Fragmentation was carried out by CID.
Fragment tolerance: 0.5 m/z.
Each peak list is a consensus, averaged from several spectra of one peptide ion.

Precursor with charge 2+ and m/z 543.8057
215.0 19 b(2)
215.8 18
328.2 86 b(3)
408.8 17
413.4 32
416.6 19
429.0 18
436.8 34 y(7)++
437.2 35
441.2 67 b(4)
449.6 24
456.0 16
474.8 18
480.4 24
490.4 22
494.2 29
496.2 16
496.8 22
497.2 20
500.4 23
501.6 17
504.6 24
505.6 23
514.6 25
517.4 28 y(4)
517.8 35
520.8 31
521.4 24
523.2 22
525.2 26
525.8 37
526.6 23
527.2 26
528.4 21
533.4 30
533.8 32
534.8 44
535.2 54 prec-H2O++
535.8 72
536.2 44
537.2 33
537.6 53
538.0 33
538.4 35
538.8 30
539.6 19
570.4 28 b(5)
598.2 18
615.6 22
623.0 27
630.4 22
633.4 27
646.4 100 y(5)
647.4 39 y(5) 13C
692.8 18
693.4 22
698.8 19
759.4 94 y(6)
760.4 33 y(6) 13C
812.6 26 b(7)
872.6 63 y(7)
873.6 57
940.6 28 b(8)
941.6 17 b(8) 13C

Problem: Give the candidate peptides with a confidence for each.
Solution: DVLLEEIQK
Assignment confidence: almost certain, 99%